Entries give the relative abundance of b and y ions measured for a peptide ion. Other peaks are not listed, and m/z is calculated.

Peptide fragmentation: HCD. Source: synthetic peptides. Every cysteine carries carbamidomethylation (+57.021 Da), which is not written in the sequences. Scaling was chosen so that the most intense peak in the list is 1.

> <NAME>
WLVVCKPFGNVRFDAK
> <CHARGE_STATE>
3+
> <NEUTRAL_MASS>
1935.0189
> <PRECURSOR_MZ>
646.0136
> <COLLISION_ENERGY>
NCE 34
"147.113","0.48" (y1)
"218.150","0.26" (y2)
"300.171","0.34" (b2)
"399.239","0.10" (b3)
"480.245","0.05" (y4)
"527.277","0.06" (y9 2+)
"575.804","0.17" (y10 2+)
"636.346","0.11" (y5)
"639.851","0.14" (y11 2+)
"658.338","0.05" (b5)
"719.867","0.20" (y12 2+)
"769.401","0.26" (y13 2+)
"818.935","0.32" (y14 2+)
"859.945","0.06" (b14 2+)
"875.477","0.11" (y15 2+)
"895.464","0.05" (b15 2+)
"906.479","0.14" (y8)
"1053.548","0.08" (y9)
"1150.600","1.00" (y10)
"1278.695","0.08" (y11)
"1438.726","0.05" (y12)

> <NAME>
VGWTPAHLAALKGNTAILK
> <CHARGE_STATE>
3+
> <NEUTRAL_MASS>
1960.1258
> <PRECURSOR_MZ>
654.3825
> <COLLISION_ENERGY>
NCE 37
"147.113","1.00" (y1)
"157.097","0.22" (b2)
"187.144","0.17" (y3 2+)
"260.197","0.44" (y2)
"343.176","0.21" (b3)
"444.224","0.12" (b4)
"675.417","0.27" (y13 2+)
"710.935","0.17" (y14 2+)
"716.430","0.35" (y7)
"749.373","0.31" (b7)
"759.462","0.48" (y15 2+)
"809.986","0.18" (y16 2+)
"844.525","0.28" (y8)
"931.536","0.13" (y18 2+)
"957.609","0.16" (y9)
"1004.531","0.11" (b10)
"1028.646","0.20" (y10)
"1099.683","0.51" (y11)
"1212.767","0.23" (y12)

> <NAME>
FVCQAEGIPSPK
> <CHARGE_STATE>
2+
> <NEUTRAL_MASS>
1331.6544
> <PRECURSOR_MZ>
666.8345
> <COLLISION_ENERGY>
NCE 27
"147.113","0.01" (y1)
"244.166","0.26" (y2)
"247.144","0.33" (b2)
"331.198","0.09" (y3)
"407.175","0.24" (b3)
"428.250","0.93" (y4)
"463.751","0.01" (y9 2+)
"541.334","0.05" (y5)
"543.766","1.00" (y10 2+)
"593.300","0.07" (y11 2+)
"598.356","0.31" (y6)
"606.270","0.09" (b5)
"727.398","0.42" (y7)
"735.313","0.04" (b6)
"792.334","0.06" (b7)
"798.436","0.72" (y8)
"905.419","0.12" (b8)
"926.494","0.41" (y9)
"1086.525","0.96" (y10)
"1185.593","0.03" (y11)
"1186.556","0.01" (b11)

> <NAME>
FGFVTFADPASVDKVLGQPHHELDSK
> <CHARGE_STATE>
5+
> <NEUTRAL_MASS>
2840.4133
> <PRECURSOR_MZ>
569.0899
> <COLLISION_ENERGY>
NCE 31
"147.113","0.08" (y1)
"205.097","0.11" (b2)
"234.145","0.59" (y2)
"352.166","0.26" (b3)
"364.682","0.02" (y6 2+)
"433.212","0.02" (y7 2+)
"451.234","0.08" (b4)
"462.256","0.04" (y4)
"481.738","0.13" (y8 2+)
"496.604","0.01" (y13 3+)
"534.946","0.04" (y14 3+)
"552.282","0.13" (b5)
"567.969","0.03" (y15 3+)
"574.278","0.14" (y10 2+)
"591.298","0.05" (y5)
"596.979","0.17" (y16 3+)
"620.659","0.15" (y17 3+)
"630.820","0.15" (y11 2+)
"653.009","1.00" (y18 3+)
"680.354","0.09" (y12 2+)
"691.352","0.27" (y19 3+)
"699.350","0.10" (b6)
"715.031","0.13" (y20 3+)
"728.357","0.08" (y6)
"744.402","0.06" (y13 2+)
"764.054","0.02" (y21 3+)
"770.387","0.03" (b7)
"801.915","0.09" (y14 2+)
"851.450","0.05" (y15 2+)
"865.416","0.03" (y7)
"885.414","0.03" (b8)
"894.966","0.11" (y16 2+)
"930.484","0.08" (y17 2+)
"962.469","0.08" (y8)
"979.010","0.05" (y18 2+)
"1147.549","0.02" (y10)
"1260.633","0.01" (y11)

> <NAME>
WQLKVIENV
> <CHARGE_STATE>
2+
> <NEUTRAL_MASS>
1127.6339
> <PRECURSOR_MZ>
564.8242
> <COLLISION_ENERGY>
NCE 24
"118.086","0.67" (y1)
"232.129","0.51" (y2)
"315.145","0.64" (b2)
"361.172","0.24" (y3)
"506.285","0.42" (b8 2+)
"701.419","0.36" (y6)
"768.477","0.44" (b6)
"814.503","1.00" (y7)
"897.519","0.73" (b7)

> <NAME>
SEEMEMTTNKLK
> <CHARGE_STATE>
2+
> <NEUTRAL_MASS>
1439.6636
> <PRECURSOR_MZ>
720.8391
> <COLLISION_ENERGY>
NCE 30
"147.113","0.20" (y1)
"217.082","0.93" (b2)
"260.197","0.16" (y2)
"346.124","1.00" (b3)
"388.292","0.07" (y3)
"418.239","0.03" (y7 2+)
"477.165","0.16" (b4)
"482.760","0.05" (y8 2+)
"502.335","0.12" (y4)
"548.280","0.21" (y9 2+)
"603.382","0.23" (y5)
"606.208","0.19" (b5)
"612.802","0.49" (y10 2+)
"677.323","0.08" (y11 2+)
"704.430","0.58" (y6)
"737.248","0.05" (b6)
"835.471","0.79" (y7)
"838.296","0.02" (b7)
"964.513","0.85" (y8)
"1095.554","0.63" (y9)
"1181.481","0.01" (b10)
"1224.596","0.43" (y10)
"1294.565","0.10" (b11)